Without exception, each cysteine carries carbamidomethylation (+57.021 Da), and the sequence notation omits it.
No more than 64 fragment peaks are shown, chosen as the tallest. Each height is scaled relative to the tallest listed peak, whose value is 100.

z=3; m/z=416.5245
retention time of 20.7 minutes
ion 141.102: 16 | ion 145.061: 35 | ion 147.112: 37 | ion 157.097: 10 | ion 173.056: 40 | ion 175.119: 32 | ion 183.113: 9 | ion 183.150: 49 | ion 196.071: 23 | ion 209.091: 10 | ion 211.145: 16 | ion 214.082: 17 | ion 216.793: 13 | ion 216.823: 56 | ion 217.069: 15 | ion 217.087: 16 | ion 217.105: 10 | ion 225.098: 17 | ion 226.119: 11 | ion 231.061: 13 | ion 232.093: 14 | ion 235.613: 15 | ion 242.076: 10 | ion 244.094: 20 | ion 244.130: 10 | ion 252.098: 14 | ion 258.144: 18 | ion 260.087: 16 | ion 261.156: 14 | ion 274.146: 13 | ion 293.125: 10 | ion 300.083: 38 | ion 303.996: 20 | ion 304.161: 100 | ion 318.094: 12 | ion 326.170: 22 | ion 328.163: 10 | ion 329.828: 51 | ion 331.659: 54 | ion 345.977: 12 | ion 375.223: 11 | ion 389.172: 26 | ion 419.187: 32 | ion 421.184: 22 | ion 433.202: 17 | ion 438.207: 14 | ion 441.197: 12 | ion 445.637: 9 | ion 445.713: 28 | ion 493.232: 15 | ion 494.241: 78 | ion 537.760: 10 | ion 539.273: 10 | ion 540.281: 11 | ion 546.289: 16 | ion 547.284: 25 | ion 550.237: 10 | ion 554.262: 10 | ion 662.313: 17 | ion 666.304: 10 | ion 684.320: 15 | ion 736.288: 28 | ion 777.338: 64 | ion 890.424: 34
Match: DGSPLDDKDER as its M+1 isotope
Match probability: 0.90
Also possible: GDQGIESQEER 0.05
Mods: none | Elemental formula: C49H79N15O23 | Calculated monoisotopic mass: 1245.5473 Da | Backbone bonds with an ion: 9 of 10
Assignments for the leading candidate: a2 145.061 | b2 173.056 | y1 175.119 | internal PL-CO 183.150 | internal PL 211.145 | internal DD 231.061 | a3 232.093 | b3-H2O 242.076 | internal DK 244.130 | b3 260.087 | y4 2+ 274.146 | y2 304.161 | internal PLD 326.170 | y8 3+ 329.828 | y5 2+ 331.659 | y6 2+ 389.172 | y3 419.187 | internal PLDD 441.197 | y7 2+ 445.713 | y8 2+ 494.241 | y9 2+ 537.760 | y4 547.284 | y5 662.313 | internal PLDDKD 684.320 | y6 777.338 | y7 890.424

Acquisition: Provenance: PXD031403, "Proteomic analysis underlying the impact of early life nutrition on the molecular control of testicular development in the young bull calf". Biological source: Bos taurus. Recorded for this sample: material: testes parenchyma. Cleaved with trypsin. The instrument was Q Exactive, and the fragmentation method was HCD.